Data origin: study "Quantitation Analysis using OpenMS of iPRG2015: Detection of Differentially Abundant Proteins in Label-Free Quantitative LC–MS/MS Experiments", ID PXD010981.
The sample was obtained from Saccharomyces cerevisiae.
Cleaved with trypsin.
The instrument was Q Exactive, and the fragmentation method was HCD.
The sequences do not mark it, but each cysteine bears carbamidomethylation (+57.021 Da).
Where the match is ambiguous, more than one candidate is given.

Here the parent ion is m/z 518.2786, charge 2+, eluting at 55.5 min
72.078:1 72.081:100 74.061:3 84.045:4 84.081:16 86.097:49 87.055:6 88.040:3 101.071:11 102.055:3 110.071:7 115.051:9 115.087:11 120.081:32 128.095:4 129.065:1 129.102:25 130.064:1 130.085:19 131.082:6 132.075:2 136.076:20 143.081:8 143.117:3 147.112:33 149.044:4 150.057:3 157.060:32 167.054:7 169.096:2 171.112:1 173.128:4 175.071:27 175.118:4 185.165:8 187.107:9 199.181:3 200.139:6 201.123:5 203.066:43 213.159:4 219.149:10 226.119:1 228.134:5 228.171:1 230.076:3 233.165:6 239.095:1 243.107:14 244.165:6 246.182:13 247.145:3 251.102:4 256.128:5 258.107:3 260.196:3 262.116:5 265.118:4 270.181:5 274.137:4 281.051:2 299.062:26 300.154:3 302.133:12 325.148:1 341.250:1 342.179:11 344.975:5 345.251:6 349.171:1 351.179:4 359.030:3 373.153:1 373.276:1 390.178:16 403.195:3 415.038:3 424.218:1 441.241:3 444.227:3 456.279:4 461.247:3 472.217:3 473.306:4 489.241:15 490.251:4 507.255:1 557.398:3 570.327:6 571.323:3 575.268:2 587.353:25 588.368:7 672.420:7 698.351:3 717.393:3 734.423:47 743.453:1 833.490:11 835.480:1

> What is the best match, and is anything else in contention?
SDVFNQVVK (0.99)

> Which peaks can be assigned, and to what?
147.112 -> y1; 246.182 -> y2; 345.251 -> y3; 473.306 -> y4; 587.353 -> y5; 734.423 -> y6; 833.490 -> y7; 203.066 -> b2; 302.133 -> b3; 129.102 -> y1-H2O; 130.085 -> y1-NH3; 228.171 -> y2-H2O; 456.279 -> y4-NH3; 570.327 -> y5-NH3; 717.393 -> y6-NH3; 175.071 -> a2; 274.137 -> a3; 200.139 -> int. QV-CO; 219.149 -> int. VF-CO; 228.134 -> int. QV; 243.107 -> int. NQ; 247.145 -> int. VF; 342.179 -> int. NQV; 390.178 -> int. FNQ; 72.081 -> V immonium; 84.045 -> Q-NH3 immonium; 84.081 -> K-NH3 immonium; 87.055 -> N immonium; 88.040 -> D immonium; 101.071 -> Q immonium; 120.081 -> F immonium

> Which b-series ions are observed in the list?
b2 and b3.